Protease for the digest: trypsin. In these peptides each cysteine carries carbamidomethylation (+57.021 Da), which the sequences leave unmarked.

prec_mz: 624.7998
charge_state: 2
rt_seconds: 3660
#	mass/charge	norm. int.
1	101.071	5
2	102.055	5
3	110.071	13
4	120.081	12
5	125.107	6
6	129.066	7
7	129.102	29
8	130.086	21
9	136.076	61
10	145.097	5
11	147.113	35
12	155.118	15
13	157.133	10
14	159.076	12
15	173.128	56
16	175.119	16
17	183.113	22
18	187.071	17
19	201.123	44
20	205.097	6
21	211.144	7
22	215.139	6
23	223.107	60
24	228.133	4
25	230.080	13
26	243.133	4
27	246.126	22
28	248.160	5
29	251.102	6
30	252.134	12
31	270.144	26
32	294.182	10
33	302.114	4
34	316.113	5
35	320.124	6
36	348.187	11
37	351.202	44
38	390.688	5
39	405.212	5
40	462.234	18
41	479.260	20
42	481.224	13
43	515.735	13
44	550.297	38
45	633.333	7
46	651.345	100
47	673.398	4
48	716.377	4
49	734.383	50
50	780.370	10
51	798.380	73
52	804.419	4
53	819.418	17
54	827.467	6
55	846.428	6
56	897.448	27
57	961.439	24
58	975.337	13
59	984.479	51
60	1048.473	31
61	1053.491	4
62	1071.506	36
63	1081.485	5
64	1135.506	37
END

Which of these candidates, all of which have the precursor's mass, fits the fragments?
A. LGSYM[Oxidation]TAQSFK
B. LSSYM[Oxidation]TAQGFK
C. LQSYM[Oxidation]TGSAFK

Choice B (LSSYM[Oxidation]TAQGFK). b and y ion matches: 3 for A, 12 for B and 3 for C.

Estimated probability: 99%
Marked peaks: 101.071 immonium Q; 120.081 immonium F; 129.102 y1-H2O; 130.086 y1-NH3; 136.076 immonium Y; 147.113 y1; 173.128 a2; 183.113 b2-H2O; 201.123 b2; 205.097 internal GF; 223.107 internal SY-CO; 251.102 internal SY; 270.144 b3-H2O; 294.182 y2; 351.202 y3; 390.688 y7-H2O²⁺; 462.234 y4-NH3; 479.260 y4; 481.224 y8²⁺; 515.735 y9-H2O²⁺; 550.297 y5; 633.333 y6-H2O; 651.345 y6; 734.383 y7-CH4SO; 780.370 y7-H2O; 798.380 y7; 897.448 y8-CH4SO; 961.439 y8; 984.479 y9-CH4SO; 1048.473 y9; 1071.506 y10-CH4SO; 1135.506 y10